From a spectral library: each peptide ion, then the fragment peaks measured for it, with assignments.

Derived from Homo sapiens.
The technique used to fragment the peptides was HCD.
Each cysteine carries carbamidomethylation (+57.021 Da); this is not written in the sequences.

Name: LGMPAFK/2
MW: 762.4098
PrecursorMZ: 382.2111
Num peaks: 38
120.081 51 imm(F)
129.102 130 y1-H2O
130.086 42 y1-NH3
141.102 68 int PA-CO
143.118 78 a2
147.113 90 y1
169.097 244 int PA
171.112 148 b2
186.123 27
204.998 14
231.149 14
231.639 39 y4 2+
247.009 10
257.131 31
271.144 12
276.170 103 y2-H2O
277.152 11 y2-NH3
282.127 13
294.180 422 y2
297.158 12 y5 2+
300.137 35 int MPA
316.164 196 int PAF
329.163 24
334.175 54
357.157 44 int GMPA
365.217 112 y3
373.186 22
375.202 14
419.212 24
428.228 77
444.260 55 y4-H2O
447.208 27 int MPAF
462.270 999 y4
476.232 24
504.225 60
575.303 37
593.310 143 y5
650.331 657 y6
Certainty: 99%

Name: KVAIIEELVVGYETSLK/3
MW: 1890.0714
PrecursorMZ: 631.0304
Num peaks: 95
110.072 22
120.081 102
129.102 209 y1-H2O
130.086 29 y1-NH3
136.076 121 imm(Y)
143.118 12
147.113 56 y1
157.097 29 int VG
157.134 39 int AI-CO
171.149 56 int VV-CO
173.129 21 int SL-CO
175.119 52
183.149 22
185.129 32 int AI
185.165 33 int LV-CO
191.118 22
193.097 42
199.144 28 int VV
199.181 41 int II-CO
201.124 42 int SL
213.087 11 int ET-H2O
213.160 26 int LV
215.139 100 int IE-CO
223.107 25
225.098 23
227.176 28 int II
229.118 11
231.098 13 int ET
233.165 13
234.124 21
241.082 20 int EE-H2O
243.134 91 int IE
246.156 22
254.150 125
259.093 29 int EE
260.196 13 y2
272.159 48
293.112 13 int YE
299.209 21 b3
342.205 12 int ELV
347.228 73 y3
357.249 27
358.161 26
359.240 20
372.176 57 int IEE
392.237 30 b7 2+
412.292 112 b4
430.278 35
448.277 133 y4
448.742 39 y8 2+
471.245 27 int EELV
485.263 42 int IIEE
516.292 13
525.377 79 b5
556.301 12
559.309 13 y5-H2O
577.324 130 y5
584.330 33
629.376 21
633.292 21
648.384 40
654.417 57 b6
669.383 31
733.923 11
740.382 280 y6
749.436 27
754.432 31
763.404 51
764.419 22 b14-NH3 2+
765.450 25 b7-H2O
768.459 56
769.452 48
779.403 28 y7-H2O
783.462 327 b7
785.479 43
792.447 17
797.404 999 y7
826.954 119
827.471 11
830.426 11
848.491 11
867.518 30
868.537 36
878.434 217
879.422 64
882.529 51
891.484 36
896.492 433
897.510 203
967.615 21 a9
981.595 27
982.614 11
991.526 81
995.615 313 b9
1094.694 10 b10
Certainty: 98%

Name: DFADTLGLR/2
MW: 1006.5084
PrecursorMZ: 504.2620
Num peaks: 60
120.081 211 imm(F)
129.102 39
130.065 24
136.076 33
147.113 13
157.134 24
171.149 12
172.075 26
175.087 81
175.119 81 y1
185.128 18
190.086 19
201.123 14
217.098 66
218.080 15
219.149 10
229.118 14
233.165 62
235.108 999 a2
242.150 10
245.092 26 b2-H2O
249.159 19
261.159 23
263.102 368 b2
272.170 11
281.051 13
285.191 11
288.134 10
288.204 17 y2
299.061 29
316.130 17 b3-H2O
328.198 13 y3-NH3
334.140 51 b3
345.224 157 y3
376.189 11
432.233 24
444.257 11
449.167 18 b4
458.308 97 y4
477.239 21
532.205 14 b5-H2O
547.262 40
550.213 15 b5
550.299 11
559.356 277 y5
575.298 15
582.307 21
601.291 15
656.372 36 y6-H2O
660.344 19
672.326 20
674.383 343 y6
710.360 11
727.411 55 y7-H2O
745.419 679 y7
809.418 14
810.286 14
823.445 18
837.449 10
923.374 14
Certainty: 99%

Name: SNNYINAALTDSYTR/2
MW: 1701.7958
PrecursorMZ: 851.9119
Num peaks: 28
115.976 44
124.315 53
140.751 59
143.458 57
159.093 80
163.013 52
163.300 61
178.923 71
202.084 374 b2
233.118 75
243.136 100
245.079 165
292.629 94
316.127 344 b3
351.630 82
363.727 107
417.147 96
451.197 130 a4
479.194 516 b4
526.266 199 y4
742.338 171 y6
743.328 102
846.297 98
855.425 507 y7
926.464 557 y8
997.508 132 y9
1111.551 999 y10
1224.623 548 y11
Certainty: 99%